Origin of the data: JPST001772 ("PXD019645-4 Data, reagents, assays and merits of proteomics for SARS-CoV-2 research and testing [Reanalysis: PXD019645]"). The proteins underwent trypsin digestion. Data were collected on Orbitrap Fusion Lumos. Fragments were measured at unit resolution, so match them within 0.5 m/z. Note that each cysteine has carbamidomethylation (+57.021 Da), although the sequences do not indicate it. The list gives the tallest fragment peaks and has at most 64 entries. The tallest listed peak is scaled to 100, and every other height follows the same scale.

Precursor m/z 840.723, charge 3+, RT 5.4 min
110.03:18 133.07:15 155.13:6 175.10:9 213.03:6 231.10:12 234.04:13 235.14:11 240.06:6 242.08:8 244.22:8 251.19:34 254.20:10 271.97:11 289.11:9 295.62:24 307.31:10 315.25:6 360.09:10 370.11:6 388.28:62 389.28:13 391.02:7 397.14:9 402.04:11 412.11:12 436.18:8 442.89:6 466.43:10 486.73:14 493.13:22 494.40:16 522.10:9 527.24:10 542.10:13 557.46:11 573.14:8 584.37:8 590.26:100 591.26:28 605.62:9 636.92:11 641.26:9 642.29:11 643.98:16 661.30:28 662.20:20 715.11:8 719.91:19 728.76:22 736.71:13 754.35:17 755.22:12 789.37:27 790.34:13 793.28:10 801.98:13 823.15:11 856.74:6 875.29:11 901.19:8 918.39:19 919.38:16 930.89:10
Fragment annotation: 175.10 is y1 +R, 436.18 is y4 +SSS, 493.13 is y5 +G, 590.26 is y6 +P, 661.30 is y7 +A, 789.37 is y8 +Q, 918.39 is y9 +E, 251.19 is b2 +LH, 388.28 is b3 +H, 542.10 is b5 +PG, 641.26 is b6 +V, 754.35 is b7 +L, 557.46 is b10^2+ +CQA, 801.98 is b15^2+, 244.22 is y2-18, 370.11 is b3-18, 360.09 is a3, 110.03 is immonium H, 389.28 is b3 iso1, 591.26 is y6 iso1, 790.34 is y8 iso1
First choice: LHHPGVLCQADGSTEEQAPGSSSR (0.99)
Formula: C102H162N34O39S
Monoisotopic mass: 2519.1459 Da
Matched intensity: 50%
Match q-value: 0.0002
Precursor neutral mass: 2519.147 Da
Residues whose order the peaks leave open: L1-H2, P4-G5, C8-A10, D11-E15